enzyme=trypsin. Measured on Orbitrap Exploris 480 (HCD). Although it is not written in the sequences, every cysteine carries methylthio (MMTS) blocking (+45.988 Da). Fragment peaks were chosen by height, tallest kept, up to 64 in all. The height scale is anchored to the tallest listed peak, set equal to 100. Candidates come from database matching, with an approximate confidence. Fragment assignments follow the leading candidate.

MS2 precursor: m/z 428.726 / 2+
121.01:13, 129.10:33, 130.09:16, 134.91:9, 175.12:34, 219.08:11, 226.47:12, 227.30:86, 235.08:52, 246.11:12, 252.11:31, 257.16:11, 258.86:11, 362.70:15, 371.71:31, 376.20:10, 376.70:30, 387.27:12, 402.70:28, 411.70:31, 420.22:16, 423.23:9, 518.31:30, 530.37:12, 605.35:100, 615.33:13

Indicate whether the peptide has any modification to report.
No, none to report.

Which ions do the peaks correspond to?
ion	m/z
y(1) +R	175.12
y(3) +LV	387.27
y(4) +M	518.31
y(5) +S	605.35
y(6)(2+) +H	371.71
b(2) +NH	252.11
y(2)-NH3	257.16
y(6)-H2O(2+)	362.70
b(2)-NH3	235.08
p-NH3(2+)	420.22
internal-SM	219.08

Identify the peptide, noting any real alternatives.
NHSMLVR (confidence 0.99)

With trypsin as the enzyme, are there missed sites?
No missed sites.